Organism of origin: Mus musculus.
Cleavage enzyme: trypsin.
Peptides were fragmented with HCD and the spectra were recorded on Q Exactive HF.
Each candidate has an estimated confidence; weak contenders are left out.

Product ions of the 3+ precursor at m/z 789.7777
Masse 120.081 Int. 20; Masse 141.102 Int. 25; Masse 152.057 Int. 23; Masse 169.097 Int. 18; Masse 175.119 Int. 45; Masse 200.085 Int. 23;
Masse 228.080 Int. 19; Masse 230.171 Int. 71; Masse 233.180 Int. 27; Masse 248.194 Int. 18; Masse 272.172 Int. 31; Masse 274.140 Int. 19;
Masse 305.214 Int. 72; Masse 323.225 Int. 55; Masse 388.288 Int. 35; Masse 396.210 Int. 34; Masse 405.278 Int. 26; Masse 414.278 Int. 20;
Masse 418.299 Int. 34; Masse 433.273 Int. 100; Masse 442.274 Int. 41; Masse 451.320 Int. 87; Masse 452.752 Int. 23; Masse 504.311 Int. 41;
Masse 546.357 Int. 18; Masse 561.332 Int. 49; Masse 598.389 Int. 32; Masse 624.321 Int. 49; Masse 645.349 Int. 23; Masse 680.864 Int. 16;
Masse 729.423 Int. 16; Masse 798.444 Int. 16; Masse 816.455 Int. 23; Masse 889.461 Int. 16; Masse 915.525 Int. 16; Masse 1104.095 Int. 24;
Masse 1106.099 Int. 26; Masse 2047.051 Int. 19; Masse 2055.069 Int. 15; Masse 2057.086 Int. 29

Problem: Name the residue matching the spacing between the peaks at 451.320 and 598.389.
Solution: The residue mass of phenylalanine (F) is 147.068, which matches the gap of 147.069.

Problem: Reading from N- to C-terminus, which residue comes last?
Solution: K, lysine.

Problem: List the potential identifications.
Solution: (+304.21)-QAGPASVPLRTEEEFK(+304.21) (very high, 99%)

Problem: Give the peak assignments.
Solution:
b1+	433.273
y1+	451.320
cleaved tag	305.214
b3+	561.332
b2+	504.311
y2+	598.389
a1+	405.278
b6+	816.455
F immonium	120.081
b5+	729.423
b7+	915.525
b6-H2O+	798.444

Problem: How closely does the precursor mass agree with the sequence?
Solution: With a calculated m/z of 789.7770, the error comes to +0.9 ppm.

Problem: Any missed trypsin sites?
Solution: Cleavage was missed after R10, for a total of 1.

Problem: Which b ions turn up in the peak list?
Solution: b1, b2, b3, b5, b6 and b7.

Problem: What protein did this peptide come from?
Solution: Protein disulfide-isomerase A3 (Pdia3, P27773), residues 131 to 146.